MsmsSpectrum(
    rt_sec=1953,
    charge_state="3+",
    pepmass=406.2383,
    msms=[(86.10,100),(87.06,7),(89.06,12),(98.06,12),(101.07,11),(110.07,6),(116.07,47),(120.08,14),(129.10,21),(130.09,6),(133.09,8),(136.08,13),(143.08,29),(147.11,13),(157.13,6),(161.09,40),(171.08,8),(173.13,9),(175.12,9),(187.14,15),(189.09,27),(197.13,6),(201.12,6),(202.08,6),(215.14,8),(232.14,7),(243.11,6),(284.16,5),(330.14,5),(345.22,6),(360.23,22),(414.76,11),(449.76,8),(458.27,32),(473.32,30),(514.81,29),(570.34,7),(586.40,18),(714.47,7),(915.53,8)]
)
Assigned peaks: 86.10 imm(L/I); 161.09 a2; 458.27 y8^2; 473.32 y4; 514.81 y9^2; 189.09 b2; 360.23 y3; 129.10 y1-H2O; 586.40 y5; 187.14 internal-TL-CO; 147.11 y1; 414.76 y7^2; 101.07 imm(Q); 173.13 internal-LS-CO; 215.14 internal-TL; 171.08 b2-H2O; 449.76 y8-NH3^2; 915.53 y8; 87.06 imm(N); 130.09 y1-NH3; 201.12 internal-LS; 197.13 internal-TL-H2O; 202.08 internal-SN; 243.11 internal-NQ; 330.14 internal-SNQ; 284.16 b3-H2O
Best match: STLSNQLLGRK 99%
Intensity explained: 72%
Cleavages seen: 7 of 10
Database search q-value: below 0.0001
Order taken from the database: S1-T2, N5-Q6, G9-R10

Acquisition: The analysed material came from Homo sapiens. Experimental condition: strain: HEK293; material: cell lysate; extract: GFP-Trap affinity pull-down. The proteins had been digested by trypsin. Fragmentation: HCD; instrument: Q Exactive HF-X.